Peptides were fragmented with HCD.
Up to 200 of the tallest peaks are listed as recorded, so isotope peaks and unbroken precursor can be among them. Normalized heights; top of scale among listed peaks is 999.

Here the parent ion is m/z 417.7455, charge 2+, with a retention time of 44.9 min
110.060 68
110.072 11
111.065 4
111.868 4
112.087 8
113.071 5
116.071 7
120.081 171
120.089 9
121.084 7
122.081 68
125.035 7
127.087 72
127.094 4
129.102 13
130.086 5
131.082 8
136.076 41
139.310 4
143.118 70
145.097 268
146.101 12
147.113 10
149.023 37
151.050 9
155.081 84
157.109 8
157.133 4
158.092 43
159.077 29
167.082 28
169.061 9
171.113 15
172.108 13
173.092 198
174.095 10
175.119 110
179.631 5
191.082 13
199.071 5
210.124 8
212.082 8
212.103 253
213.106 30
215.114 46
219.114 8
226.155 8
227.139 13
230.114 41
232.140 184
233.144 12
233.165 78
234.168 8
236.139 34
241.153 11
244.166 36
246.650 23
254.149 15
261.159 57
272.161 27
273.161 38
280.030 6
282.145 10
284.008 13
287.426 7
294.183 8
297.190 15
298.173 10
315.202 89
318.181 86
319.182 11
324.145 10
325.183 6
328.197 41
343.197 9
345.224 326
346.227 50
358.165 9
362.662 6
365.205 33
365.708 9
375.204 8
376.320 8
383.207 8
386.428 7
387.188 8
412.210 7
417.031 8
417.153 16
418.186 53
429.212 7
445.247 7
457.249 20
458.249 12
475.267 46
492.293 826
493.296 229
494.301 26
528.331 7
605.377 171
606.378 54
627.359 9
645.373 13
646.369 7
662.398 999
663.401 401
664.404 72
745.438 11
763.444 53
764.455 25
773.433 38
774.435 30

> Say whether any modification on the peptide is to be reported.
Negative.

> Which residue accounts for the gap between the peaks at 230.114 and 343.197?
Delta = 113.083; match: leucine or isoleucine (L/I) (residue mass 113.084).

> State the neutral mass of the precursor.
833.476 Da, found by subtracting 1.00728 from the m/z and multiplying the difference by 2.

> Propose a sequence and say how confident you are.
ATGLFLGR
Match confidence: almost certain

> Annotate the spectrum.
- y1, 175.119
- y2, 232.140
- y3, 345.224
- y4, 492.293
- y4++, 246.650
- y5, 605.377
- y6, 662.398
- y7, 763.444
- b2, 173.092
- b3, 230.114
- b4, 343.197
- y1-H2O, 157.109
- y1-NH3, 158.092
- y2-NH3, 215.114
- y3-NH3, 328.197
- y4-NH3, 475.267
- y6-NH3, 645.373
- y7-H2O, 745.438
- b2-H2O, 155.081
- b3-H2O, 212.103
- b4-H2O, 325.183
- a2, 145.097
- a4, 315.202
- int TG-CO, 131.082
- int GL-CO, 143.118
- int TG, 159.077
- int GL, 171.113
- int LF-CO, 233.165
- int TGL-H2O, 254.149
- int LF, 261.159
- int TGL, 272.161
- int GLF, 318.181
- immonium R-NH3, 112.087
- immonium F, 120.081
- immonium F isotope, 121.084
- a2 isotope, 146.101
- b2 isotope, 174.095
- b3-H2O isotope, 213.106
- y2 isotope, 233.144
- int LF-CO isotope, 234.168
- int GLF isotope, 319.182
- y3 isotope, 346.227
- y4 isotope, 493.296
- y4 2nd isotope, 494.301
- y5 isotope, 606.378
- y6 isotope, 663.401
- y6 2nd isotope, 664.404